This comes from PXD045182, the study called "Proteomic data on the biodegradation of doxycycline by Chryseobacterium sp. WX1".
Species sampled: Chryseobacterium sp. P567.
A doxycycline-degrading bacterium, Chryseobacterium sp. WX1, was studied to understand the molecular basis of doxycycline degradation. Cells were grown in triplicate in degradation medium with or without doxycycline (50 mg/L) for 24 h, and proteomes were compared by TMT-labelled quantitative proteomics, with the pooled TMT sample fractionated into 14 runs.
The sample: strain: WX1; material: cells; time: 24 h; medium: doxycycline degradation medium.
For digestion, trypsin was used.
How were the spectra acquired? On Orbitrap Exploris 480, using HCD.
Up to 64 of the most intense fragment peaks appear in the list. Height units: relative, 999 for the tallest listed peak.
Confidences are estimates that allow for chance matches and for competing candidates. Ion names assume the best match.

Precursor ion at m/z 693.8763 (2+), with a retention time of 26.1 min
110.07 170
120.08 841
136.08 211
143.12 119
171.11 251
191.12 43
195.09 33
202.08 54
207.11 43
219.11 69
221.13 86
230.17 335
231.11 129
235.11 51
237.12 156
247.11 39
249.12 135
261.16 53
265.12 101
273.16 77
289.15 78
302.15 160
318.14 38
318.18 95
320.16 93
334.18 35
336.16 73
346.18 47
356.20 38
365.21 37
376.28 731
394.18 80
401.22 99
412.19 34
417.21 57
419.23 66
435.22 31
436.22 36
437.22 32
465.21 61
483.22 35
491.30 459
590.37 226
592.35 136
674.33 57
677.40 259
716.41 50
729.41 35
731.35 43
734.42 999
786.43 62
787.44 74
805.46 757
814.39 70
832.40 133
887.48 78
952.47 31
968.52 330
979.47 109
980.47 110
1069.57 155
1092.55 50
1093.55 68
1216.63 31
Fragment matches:
- 734.42: y5
- 120.08: immonium F
- 805.46: y6
- 376.28: y1
- 491.30: y2
- 230.17: tag ion
- 968.52: y7
- 677.40: y4
- 171.11: b2
- 590.37: y3
- 136.08: immonium Y
- 302.15: int(AFT-H2O)
- 237.12: int(TY-CO)
- 1069.57: y8
- 249.12: int(FT)
- 231.11: int(FT-H2O)
- 143.12: a2
- 265.12: int(TY)
- 401.22: b4-H2O
- 318.18: b3
- 320.16: int(AFT)
- 221.13: int(FT-CO)
- 394.18: int(FTY-H2O)
- 787.44: y6-H2O
- 336.16: int(TYA)
- 219.11: int(AF)
- 419.23: b4
- 235.11: int(YA)
- 716.41: y5-H2O
- 207.11: int(YA-CO)
- 191.12: int(AF-CO)
- 247.11: int(TY-H2O)
- 318.14: int(TYA-H2O)
- 483.22: int(AFTY)
- 412.19: int(FTY)
- 1216.63: y9
Assignment: VAFTYAGSVDK[+229.1629], very strong, 99%
Elemental formula: C61[13C]4H100N13[15N]O19
Cleavages seen: 9 of 10
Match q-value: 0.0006
Precursor neutral mass: 1385.738 Da